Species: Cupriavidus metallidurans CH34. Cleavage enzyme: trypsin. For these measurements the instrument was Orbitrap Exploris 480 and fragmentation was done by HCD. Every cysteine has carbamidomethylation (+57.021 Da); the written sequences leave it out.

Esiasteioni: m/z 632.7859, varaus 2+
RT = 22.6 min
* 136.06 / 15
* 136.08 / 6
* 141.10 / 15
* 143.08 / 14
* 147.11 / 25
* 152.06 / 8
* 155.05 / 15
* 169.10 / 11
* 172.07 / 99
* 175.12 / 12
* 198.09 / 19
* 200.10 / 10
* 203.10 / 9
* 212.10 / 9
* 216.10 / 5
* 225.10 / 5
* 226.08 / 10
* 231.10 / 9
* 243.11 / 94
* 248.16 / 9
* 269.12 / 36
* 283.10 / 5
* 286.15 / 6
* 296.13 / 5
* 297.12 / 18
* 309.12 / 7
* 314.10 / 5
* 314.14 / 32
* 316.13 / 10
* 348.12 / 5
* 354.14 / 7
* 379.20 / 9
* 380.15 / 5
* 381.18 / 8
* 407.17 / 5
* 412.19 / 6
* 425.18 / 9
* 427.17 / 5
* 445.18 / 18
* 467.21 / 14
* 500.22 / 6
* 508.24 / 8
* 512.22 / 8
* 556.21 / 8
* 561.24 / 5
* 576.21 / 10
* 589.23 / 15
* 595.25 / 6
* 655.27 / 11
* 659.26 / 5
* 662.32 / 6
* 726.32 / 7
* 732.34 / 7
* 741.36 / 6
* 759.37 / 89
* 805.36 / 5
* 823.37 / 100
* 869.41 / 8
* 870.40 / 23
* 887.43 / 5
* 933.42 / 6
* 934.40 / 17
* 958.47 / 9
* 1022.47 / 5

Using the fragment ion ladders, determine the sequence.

Precursor m/z 632.7859 at 2+ works out to 1263.557 Da neutral mass.

Stepping through the y ions from the C-terminus, beginning from water plus a proton (19.018):
y1 147.11: +128.09 = K
y2 248.16: +101.05 = T
y3 379.20: +131.04 = M
y4 508.24: +129.04 = E
y5 655.27: +147.03 = M(+15.99)
y6 726.32: +71.05 = A
y7 823.37: +97.05 = P
y9 1022.47: +199.10 = perhaps A + Q (order unknown)
Last y -> MH+ (whole peptide): 242.09 = perhaps N + Q (order unknown)

Reading from the N-terminal end, the b series starts at a proton (1.007):
b2 172.07: +171.06 = perhaps G + N (order unknown)
b3 243.11: +71.04 = A
b4 314.14: +71.03 = A

The complement of y 823.37 lies 128.06 from b 314.14: Q

Combined: {171.06}AAQPAM(+15.99)EMTK. These steps give only the mass of each gap.

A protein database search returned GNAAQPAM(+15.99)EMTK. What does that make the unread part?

171.06 = GN (calculated 171.064)
The whole peptide comes to 1263.559 Da, against 1263.557 measured.

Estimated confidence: secure
Ion assignments: 147.11 is y1, 248.16 is y2, 379.20 is y3, 508.24 is y4, 655.27 is y5, 726.32 is y6, 823.37 is y7, 412.19 is y7++, 1022.47 is y9, 172.07 is b2, 243.11 is b3, 314.14 is b4, 662.32 is y6-CH4SO, 759.37 is y7-CH4SO, 805.36 is y7-H2O, 887.43 is y8-CH4SO, 933.42 is y8-H2O, 934.40 is y8-NH3, 467.21 is y8-H2O++, 958.47 is y9-CH4SO, 155.05 is b2-NH3, 225.10 is b3-H2O, 226.08 is b3-NH3, 296.13 is b4-H2O, 297.12 is b4-NH3, 425.18 is b5-NH3, 286.15 is a4, 141.10 is int. PA-CO, 143.08 is int. AA, 169.10 is int. PA, 200.10 is int. AQ, 316.13 is int. PAM(+15.99), 348.12 is int. AM(+15.99)E, 445.18 is int. PAM(+15.99)E, 576.21 is int. PAM(+15.99)EM